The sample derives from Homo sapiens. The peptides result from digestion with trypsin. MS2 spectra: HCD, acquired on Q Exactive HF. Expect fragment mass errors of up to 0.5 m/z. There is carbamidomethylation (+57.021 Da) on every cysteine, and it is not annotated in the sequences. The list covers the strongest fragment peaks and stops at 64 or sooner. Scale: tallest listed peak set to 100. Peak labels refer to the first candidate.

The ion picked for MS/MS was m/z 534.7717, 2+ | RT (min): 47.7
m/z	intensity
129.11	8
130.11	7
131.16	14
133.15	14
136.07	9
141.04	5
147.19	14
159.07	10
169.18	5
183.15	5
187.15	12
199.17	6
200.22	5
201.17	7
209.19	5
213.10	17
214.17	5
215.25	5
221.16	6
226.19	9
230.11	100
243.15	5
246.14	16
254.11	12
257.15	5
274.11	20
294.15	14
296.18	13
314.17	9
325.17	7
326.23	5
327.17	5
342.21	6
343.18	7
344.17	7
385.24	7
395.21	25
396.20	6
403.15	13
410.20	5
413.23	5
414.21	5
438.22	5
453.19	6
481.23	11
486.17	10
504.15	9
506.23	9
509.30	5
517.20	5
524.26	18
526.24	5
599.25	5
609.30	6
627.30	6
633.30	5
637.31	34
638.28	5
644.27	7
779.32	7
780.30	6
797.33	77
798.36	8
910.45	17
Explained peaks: {"147.19": "y1 +K", "294.15": "y2 +F", "395.21": "y3 +T", "524.26": "y4 +E", "637.31": "y5 +L", "797.33": "y6 +C", "910.45": "y7 +I", "159.07": "b2 +GT", "129.11": "y1-H2O", "779.32": "y6-H2O", "141.04": "b2-H2O", "254.11": "b3-H2O", "131.16": "a2", "506.23": "y4-H2O or y8++", "396.20": "y3 M+1", "638.28": "y5 M+1", "798.36": "y6 M+1"}
Proposed sequence: GTICLETFK
Estimated probability: 99%
Other possibilities: nothing close
Mods: only the fixed ones; Theoretical neutral mass: 1067.5321 Da; Share of listed intensity explained: 39%; Bonds covered: 7 of 8; Precursor neutral mass: 1067.529 Da; Peptide ends: one end was not made by the enzyme; Order not shown by the fragments: G1-T2